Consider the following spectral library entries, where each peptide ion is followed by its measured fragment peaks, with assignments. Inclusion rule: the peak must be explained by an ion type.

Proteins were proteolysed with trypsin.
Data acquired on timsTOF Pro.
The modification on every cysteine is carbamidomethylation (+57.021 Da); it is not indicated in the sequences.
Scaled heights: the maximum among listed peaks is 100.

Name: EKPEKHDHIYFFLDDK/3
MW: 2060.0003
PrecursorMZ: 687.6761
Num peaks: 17
262.139 10 y2
490.244 9 y4
492.240 7 b8-H2O++
557.783 5 b9++
637.320 37 y5
703.850 8 b11-H2O++
716.342 19 y11-H2O++
784.385 28 y6
853.906 8 y13++
893.434 6 y14-H2O++
947.452 12 y7
983.465 5 b8-H2O
1096.551 12 b9-H2O
1449.673 24 y11
1577.759 18 y12
1706.816 22 y13
1803.866 100 y14
Match probability: 99%

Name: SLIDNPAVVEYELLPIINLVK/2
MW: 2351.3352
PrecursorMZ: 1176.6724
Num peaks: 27
473.303 2 y4
543.276 5 b5
586.389 3 y5
623.300 3 b6-NH3
640.329 1 b6
694.349 2 b7-NH3
711.367 6 b7
782.440 2 a8
796.526 37 y7
810.432 16 b8
891.479 6 b9-H2O
909.498 10 b9
909.607 8 y8
1022.690 4 y9
1038.550 6 b10
1151.738 5 y10
1201.607 3 b11
1314.803 3 y11
1330.646 1 b12
1443.841 5 y12
1542.905 3 y13
1556.808 3 b14
1810.069 6 y16
1924.102 2 y17
2107.162 2 b19
2206.239 2 b20
2352.334 100 parent
Match probability: 99%